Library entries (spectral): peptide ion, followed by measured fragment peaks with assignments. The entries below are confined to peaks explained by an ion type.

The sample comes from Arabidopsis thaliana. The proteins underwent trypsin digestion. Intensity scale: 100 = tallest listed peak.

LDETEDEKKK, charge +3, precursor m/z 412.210
mz: 147.11, int: 76, annotation: y1
mz: 201.12, int: 14, annotation: a2
mz: 229.12, int: 28, annotation: b2
mz: 275.21, int: 26, annotation: y2
mz: 494.75, int: 31, annotation: y8-H2O^2
mz: 532.34, int: 23, annotation: y4
mz: 561.27, int: 56, annotation: y9^2
mz: 647.37, int: 24, annotation: y5
mz: 776.42, int: 25, annotation: y6
mz: 877.46, int: 100, annotation: y7
Probability correct: 99%

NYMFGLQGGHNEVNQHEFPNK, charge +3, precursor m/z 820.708
mz: 147.11, int: 6, annotation: y1
mz: 212.10, int: 10, annotation: int(PN)
mz: 250.12, int: 100, annotation: a2
mz: 261.09, int: 5, annotation: b2-NH3
mz: 278.11, int: 52, annotation: b2
mz: 340.20, int: 7, annotation: y3-H2O
mz: 358.21, int: 47, annotation: y3
mz: 409.15, int: 41, annotation: b3
mz: 505.27, int: 26, annotation: y4
mz: 634.32, int: 7, annotation: y5
mz: 746.84, int: 5, annotation: y12^2
mz: 775.35, int: 8, annotation: y13^2
mz: 803.87, int: 17, annotation: y14^2
mz: 859.39, int: 12, annotation: y15-NH3^2
mz: 952.95, int: 73, annotation: y17^2
mz: 1013.47, int: 20, annotation: y8
mz: 1026.49, int: 74, annotation: y18^2
mz: 1092.00, int: 61, annotation: y19^2
Probability correct: 99%